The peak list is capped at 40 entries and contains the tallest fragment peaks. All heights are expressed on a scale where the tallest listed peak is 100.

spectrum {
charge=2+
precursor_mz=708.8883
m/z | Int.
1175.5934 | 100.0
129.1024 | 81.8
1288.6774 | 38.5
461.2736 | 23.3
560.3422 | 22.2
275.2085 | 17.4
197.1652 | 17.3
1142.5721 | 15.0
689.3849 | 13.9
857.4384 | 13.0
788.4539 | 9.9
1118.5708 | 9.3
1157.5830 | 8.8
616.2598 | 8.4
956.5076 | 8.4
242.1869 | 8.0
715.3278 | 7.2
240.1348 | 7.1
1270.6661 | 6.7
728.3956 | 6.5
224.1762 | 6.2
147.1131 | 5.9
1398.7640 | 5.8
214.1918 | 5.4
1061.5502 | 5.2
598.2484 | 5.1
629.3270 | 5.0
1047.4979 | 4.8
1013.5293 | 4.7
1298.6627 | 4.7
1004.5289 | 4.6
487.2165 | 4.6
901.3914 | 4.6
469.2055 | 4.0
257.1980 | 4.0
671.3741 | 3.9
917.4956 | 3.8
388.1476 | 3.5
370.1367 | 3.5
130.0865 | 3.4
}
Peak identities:
147.1131	y1 +K
275.2085	y2 +K
461.2736	y4 +GE
560.3422	y5 +V
689.3849	y6 +E
788.4539	y7 +V
917.4956	y8 +E
1004.5289	y9 +S
1061.5502	y10 +G
1118.5708	y11 +G
1175.5934	y12 +G
1288.6774	y13 +I
242.1869	b2 +KI
629.3270	b7
728.3956	b8 +V
857.4384	b9 +E
956.5076	b10 +V
1013.5293	b11 +G
1142.5721	b12 +E
1270.6661	b13 +K
129.1024	y1-H2O
130.0865	y1-NH3
257.1980	y2-H2O
671.3741	y6-H2O
1157.5830	y12-H2O
224.1762	b2-H2O
214.1918	a2
Top candidate: KIGGGSEVEVGEKK
Confidence in the match: 0.99
Modifications: none
Formula: C60H105N17O22
Intensity explained: 84%
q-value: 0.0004
Precursor neutral mass: 1415.762 Da

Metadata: The sample is from Caenorhabditis elegans. Sample details: strain: syp-4::ha(ie29); gfp::cosa-1(meIs8); genotype: HA-tagged SYP-4, GFP-tagged COSA-1; material: meiotic nuclei from germline; time: young adult (48 hours after L1); medium: peptone-enriched nematode growth medium with E. coli OP50; treatment: bait: anti-HA antibody (SYP-4::HA); extract: anti-HA immunoprecipitation, in-gel digestion. The sample was digested using chymotrypsin.